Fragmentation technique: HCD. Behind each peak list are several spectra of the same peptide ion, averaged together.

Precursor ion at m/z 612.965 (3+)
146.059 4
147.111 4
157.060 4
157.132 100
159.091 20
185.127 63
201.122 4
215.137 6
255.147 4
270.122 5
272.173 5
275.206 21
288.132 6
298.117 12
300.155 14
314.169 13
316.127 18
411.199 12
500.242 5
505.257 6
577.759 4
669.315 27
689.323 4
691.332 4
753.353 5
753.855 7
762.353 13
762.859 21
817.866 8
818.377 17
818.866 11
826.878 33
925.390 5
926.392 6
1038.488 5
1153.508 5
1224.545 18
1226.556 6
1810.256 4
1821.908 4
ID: ALEWLADIW[Oxidation]W[Oxidation]DDK[Oxidation]K - very high, 99%
Elemental formula: C86H121N19O26; Cleavages seen: 8 of 13; Stretches of unproven order: A1-L2, W9-K13
Ions assigned: y1 (147.111), a2 (157.132), imm. W (159.091), b2 (185.127), internal EW-CO (288.132), internal EW-H2O (298.117), internal LAD (300.155), b3 (314.169), internal EW (316.127), b4 (500.242), y10^2+ (669.315), y11-H2O^2+ (753.353), y11-H2O^2+ M+1 (753.855), y11^2+ (762.353), y11^2+ M+1 (762.859), y12-H2O^2+ (817.866), y12^2+ (826.878), y6 (925.390), y7 (1038.488), y8 (1153.508), y9 (1224.545)